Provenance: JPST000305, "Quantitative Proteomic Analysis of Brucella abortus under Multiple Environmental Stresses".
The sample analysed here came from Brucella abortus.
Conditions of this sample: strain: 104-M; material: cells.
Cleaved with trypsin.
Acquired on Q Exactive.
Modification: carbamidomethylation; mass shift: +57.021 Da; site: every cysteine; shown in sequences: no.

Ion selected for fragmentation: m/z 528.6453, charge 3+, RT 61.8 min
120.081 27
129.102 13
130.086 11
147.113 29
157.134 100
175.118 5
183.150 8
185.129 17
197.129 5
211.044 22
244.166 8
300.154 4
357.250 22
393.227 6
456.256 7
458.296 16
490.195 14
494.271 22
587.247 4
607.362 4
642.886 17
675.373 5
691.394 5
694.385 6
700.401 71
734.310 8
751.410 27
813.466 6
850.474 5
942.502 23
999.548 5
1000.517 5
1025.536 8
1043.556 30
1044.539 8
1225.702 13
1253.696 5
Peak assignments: 147.113 y1 | 357.250 y3 | 458.296 y4 | 607.362 y10²⁺ | 642.886 y11²⁺ | 700.401 y12²⁺ | 185.129 b2 | 300.154 b3 | 129.102 y1-H2O | 130.086 y1-NH3 | 691.394 y12-H2O²⁺ | 157.134 a2 | 456.256 int DALR | 120.081 immonium F
Putative IDs:
#1 AIDALRPFLETPIK (confidence 90%)
Formula: C74H122N18O20 | Calculated monoisotopic mass: 1582.9083 Da | Intensity explained: 58% | Cleavages seen: 6 of 13 | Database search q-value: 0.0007 | Source protein: ManA, mannose-6-phosphate isomerase (manA, Q57EJ1) | Position in protein: 337-350 | Taxon: Brucella abortus | Order taken from the database: A1-I2, L5-E10, P12-I13